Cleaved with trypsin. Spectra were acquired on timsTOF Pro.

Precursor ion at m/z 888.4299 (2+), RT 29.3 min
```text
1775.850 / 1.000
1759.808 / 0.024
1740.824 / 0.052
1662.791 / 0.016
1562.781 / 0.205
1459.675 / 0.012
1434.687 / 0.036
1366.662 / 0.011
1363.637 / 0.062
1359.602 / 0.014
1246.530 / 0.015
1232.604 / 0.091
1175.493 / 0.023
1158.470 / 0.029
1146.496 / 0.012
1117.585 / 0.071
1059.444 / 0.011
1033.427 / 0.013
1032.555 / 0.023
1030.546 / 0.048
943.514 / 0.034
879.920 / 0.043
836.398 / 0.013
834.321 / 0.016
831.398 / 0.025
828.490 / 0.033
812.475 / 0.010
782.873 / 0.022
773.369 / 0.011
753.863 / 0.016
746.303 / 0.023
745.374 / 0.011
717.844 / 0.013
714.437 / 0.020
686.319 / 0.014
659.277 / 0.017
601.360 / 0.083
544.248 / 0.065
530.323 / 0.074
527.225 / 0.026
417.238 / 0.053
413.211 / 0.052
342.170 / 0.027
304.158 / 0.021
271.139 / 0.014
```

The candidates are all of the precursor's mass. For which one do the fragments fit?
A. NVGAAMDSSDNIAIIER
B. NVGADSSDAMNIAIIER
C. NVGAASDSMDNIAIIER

The answer is NVGAAMDSSDNIAIIER, option A.

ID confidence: almost certain
Ions assigned: [(271.139, "b3"), (304.158, "y2"), (342.170, "b4"), (413.211, "b5"), (417.238, "y3"), (527.225, "b6-NH3"), (530.323, "y4"), (544.248, "b6"), (601.360, "y5"), (659.277, "b7"), (714.437, "y6"), (717.844, "y13^2"), (746.303, "b8"), (773.369, "y15-NH3^2"), (828.490, "y7"), (831.398, "y16^2"), (879.920, "parent-NH3^2"), (943.514, "y8"), (1030.546, "y9"), (1117.585, "y10"), (1158.470, "b12-NH3"), (1175.493, "b12"), (1232.604, "y11"), (1246.530, "b13"), (1359.602, "b14"), (1363.637, "y12"), (1434.687, "y13"), (1775.850, "parent")]